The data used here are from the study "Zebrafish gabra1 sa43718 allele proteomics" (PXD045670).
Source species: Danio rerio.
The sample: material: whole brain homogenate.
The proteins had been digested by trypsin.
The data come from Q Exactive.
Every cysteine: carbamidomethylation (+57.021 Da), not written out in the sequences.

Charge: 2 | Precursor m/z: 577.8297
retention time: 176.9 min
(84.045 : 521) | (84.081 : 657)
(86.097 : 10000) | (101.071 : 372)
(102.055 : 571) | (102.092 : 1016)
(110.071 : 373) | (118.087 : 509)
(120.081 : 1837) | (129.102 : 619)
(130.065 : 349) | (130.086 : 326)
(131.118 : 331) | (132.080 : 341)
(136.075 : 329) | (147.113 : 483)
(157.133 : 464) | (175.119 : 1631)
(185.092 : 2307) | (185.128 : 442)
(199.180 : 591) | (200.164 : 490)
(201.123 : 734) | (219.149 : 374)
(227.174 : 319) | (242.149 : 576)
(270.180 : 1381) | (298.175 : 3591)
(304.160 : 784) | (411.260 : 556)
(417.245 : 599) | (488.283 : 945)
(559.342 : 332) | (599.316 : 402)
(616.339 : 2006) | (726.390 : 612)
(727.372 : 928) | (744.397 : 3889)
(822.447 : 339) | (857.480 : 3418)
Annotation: 175.12 (y1 +R), 304.16 (y2 +E), 417.25 (y3 +L), 488.28 (y4 +A), 616.34 (y5 +Q), 744.40 (y6 +Q), 857.48 (y7 +L), 185.09 (b2 +(+42.01)-AA), 298.18 (b3 +L), 411.26 (b4 +L), 599.32 (y5-NH3), 726.39 (y6-H2O), 727.37 (y6-NH3), 270.18 (a3), 157.13 (internal AL-CO), 185.13 (internal AL), 199.18 (internal LL-CO), 227.17 (internal LL), 242.15 (internal LQ), 84.05 (immonium E-H2O), 86.10 (immonium L/I), 101.07 (immonium Q), 102.06 (immonium E)
Best candidate: (+42.01)-AALLQQALER
ID confidence: very high, 99%
Modifications: acetylation on the N-terminus
Elemental formula: C50H87N15O16
Monoisotopic mass: 1153.6455 Da
Error: -0.6 ppm
Protein match: Nucleoprotein TPR (tpra, A0A8M3AQ68)
Location: 2-11
Order not shown by the fragments: A1-A2